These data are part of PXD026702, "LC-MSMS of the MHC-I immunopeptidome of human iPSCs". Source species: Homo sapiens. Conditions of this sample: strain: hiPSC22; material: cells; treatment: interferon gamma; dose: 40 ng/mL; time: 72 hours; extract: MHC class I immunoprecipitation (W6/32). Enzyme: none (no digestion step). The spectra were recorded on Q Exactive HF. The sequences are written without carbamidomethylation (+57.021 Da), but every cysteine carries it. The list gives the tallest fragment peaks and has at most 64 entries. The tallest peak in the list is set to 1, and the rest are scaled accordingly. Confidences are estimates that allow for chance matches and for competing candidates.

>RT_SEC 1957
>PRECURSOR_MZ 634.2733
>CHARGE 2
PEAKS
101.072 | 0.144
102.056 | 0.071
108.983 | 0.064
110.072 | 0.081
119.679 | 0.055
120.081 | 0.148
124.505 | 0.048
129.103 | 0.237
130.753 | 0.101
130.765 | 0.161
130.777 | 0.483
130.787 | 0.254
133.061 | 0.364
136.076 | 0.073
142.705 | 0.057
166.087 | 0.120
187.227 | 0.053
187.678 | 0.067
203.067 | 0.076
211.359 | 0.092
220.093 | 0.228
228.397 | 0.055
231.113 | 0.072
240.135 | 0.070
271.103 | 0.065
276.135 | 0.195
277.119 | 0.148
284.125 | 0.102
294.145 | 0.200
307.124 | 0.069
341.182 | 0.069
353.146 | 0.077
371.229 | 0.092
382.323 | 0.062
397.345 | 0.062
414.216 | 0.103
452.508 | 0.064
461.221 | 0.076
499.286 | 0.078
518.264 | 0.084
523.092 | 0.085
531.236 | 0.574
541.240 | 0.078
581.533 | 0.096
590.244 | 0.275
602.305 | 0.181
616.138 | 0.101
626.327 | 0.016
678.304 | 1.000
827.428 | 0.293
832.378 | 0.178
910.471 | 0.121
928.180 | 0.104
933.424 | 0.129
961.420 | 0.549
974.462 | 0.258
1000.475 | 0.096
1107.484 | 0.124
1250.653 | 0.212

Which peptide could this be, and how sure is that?
RQMDFPGESSN [99%]

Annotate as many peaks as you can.
101.072 imm(Q); 102.056 imm(E); 120.081 imm(F); 133.061 y1; 203.067 y2-NH3; 220.093 y2; 284.125 int PGE; 307.124 y3; 531.236 b4; 590.244 y6; 678.304 b5; 832.378 b7; 933.424 a8; 961.420 b8

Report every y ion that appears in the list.
y1, y2, y3 and y6.

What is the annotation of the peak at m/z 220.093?
m/z 220.093 is y2: the last 2 residues (SN), charge 1+.

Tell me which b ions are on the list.
b4, b5, b7 and b8.

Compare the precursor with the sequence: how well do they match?
+1.7 ppm, based on a calculated m/z of 634.2722.